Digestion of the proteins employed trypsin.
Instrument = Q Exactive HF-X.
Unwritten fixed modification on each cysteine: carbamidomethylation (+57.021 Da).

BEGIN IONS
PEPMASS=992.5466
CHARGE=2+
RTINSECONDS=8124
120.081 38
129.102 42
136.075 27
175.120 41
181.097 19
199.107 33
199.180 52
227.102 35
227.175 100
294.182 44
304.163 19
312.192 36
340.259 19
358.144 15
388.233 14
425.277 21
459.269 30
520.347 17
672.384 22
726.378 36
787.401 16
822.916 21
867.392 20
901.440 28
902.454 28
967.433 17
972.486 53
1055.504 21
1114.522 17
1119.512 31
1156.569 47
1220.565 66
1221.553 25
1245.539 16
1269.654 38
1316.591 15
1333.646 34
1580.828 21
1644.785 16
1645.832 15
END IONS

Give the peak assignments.
175.120,y1 +R
388.233,y3 +NV
459.269,y4 +A
672.384,y6 +NV
787.401,y7 +D
901.440,y8 +N
972.486,y9 +A
1119.512,y10 +M[Oxidation]
1220.565,y11 +T
1333.646,y12 +L
822.916,y15(2+) +PTI
227.175,b2 +LL
340.259,b3 +L
1156.569,y11-CH4SO
1269.654,y12-CH4SO
1580.828,y15-CH4SO
520.347,b5-H2O
199.180,a2
181.097,internal PT-H2O
199.107,internal PT
294.182,internal LPT-H2O
312.192,internal LPT
425.277,internal LLPT

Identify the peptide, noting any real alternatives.
LLLPTILTM[Oxidation]ANDNVANVR
Posterior probability: 0.99

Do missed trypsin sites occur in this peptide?
Count: 0.

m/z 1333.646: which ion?
Peak m/z 1333.646 -> y12: the last 12 residues (LTMANDNVANVR), charge 1+.